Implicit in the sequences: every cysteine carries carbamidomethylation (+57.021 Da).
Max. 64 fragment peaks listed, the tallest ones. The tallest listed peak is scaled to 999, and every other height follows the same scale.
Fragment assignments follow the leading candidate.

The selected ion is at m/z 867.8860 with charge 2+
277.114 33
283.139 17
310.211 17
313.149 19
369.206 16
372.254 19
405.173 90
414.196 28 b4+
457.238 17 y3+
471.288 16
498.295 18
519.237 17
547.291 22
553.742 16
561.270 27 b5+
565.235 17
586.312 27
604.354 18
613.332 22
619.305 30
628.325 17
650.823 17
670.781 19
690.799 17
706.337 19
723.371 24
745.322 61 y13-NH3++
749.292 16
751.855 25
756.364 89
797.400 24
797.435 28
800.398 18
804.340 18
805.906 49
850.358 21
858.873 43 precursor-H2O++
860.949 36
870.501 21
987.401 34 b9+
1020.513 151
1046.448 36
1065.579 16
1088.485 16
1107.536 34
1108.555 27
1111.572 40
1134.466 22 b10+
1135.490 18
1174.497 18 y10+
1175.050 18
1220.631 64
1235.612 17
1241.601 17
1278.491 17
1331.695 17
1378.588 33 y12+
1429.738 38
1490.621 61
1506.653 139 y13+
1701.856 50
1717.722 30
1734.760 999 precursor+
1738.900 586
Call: EVQGFESSTFSGYFK with a sodium ion in place of a proton (+21.982 Da) (unlocalised) (40%)

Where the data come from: Sample organism: Mus musculus. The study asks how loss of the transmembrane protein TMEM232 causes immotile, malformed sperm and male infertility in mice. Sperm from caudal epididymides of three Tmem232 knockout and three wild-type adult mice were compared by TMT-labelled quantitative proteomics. Sperm lysed in 8 M urea with protease inhibitors, sonicated, BCA-quantified, trypsin-digested, TMT-labelled; UPLC coupled to timsTOF Pro; MaxQuant search against UniProt mouse. Recorded for this sample: material: sperm from caudal epididymis; time: 8 weeks old; multiplexed genotypes: Tmem232 knockout and wild type. Protease for the digest: trypsin. Instrument of acquisition: timsTOF Pro. Note that fragments of known charge are reported as if singly charged.